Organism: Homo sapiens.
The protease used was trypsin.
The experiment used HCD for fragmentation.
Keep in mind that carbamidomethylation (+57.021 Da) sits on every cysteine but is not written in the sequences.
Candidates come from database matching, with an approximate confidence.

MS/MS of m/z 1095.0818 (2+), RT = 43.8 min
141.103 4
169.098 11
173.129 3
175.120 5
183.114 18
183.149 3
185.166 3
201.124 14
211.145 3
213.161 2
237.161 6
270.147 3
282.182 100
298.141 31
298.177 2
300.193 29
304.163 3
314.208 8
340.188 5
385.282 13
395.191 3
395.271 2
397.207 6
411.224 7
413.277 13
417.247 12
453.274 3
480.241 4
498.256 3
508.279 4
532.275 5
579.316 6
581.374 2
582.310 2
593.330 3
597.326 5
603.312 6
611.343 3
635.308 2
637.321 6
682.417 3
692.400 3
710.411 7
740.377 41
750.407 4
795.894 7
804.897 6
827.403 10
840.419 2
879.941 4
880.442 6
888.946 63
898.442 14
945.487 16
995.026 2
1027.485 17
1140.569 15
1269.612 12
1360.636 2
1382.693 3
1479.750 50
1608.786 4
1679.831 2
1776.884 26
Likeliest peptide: VTVLPAEPIEIEASHADIER, 99%
Modified residues: none | Molecular formula: C96H157N25O33 | Theoretical neutral mass: 2188.1376 Da | Bond coverage: 18 of 19 | Residues the ladder does not order: V1-T2
Fragment assignments:
m/z 175.120: y1 +R
m/z 304.163: y2 +E
m/z 417.247: y3 +I
m/z 532.275: y4 +D
m/z 603.312: y5 +A
m/z 740.377: y6 +H
m/z 827.403: y7 +S
m/z 898.442: y8 +A
m/z 1027.485: y9 +E
m/z 1140.569: y10 +I
m/z 1269.612: y11 +E
m/z 635.308: y11(2+)
m/z 1382.693: y12 +I
m/z 1479.750: y13 +P
m/z 1608.786: y14 +E
m/z 804.897: y14(2+)
m/z 1679.831: y15 +A
m/z 840.419: y15(2+)
m/z 1776.884: y16 +P
m/z 888.946: y16(2+)
m/z 945.487: y17(2+) +L
m/z 995.026: y18(2+) +V
m/z 201.124: b2 +VT
m/z 300.193: b3 +V
m/z 413.277: b4 +L
m/z 581.374: b6 +PA
m/z 710.411: b7 +E
m/z 795.894: y14-H2O(2+)
m/z 879.941: y16-H2O(2+)
m/z 183.114: b2-H2O
m/z 282.182: b3-H2O
m/z 395.271: b4-H2O
m/z 692.400: b7-H2O
m/z 173.129: a2
m/z 385.282: a4
m/z 682.417: a7
m/z 141.103: internal-PA-CO
m/z 169.098: internal-PA
m/z 183.149: internal-LP-CO
m/z 185.166: internal-VL-CO
m/z 211.145: internal-LP
m/z 213.161: internal-VL
m/z 298.141: internal-PAE
m/z 314.208: internal-TVL
m/z 340.188: internal-EPI
m/z 395.191: internal-PAEP
m/z 411.224: internal-LPAE
m/z 453.274: internal-PIEI
m/z 508.279: internal-PAEPI
m/z 637.321: internal-PAEPIE
m/z 880.442: y16-H2O(2+) isotope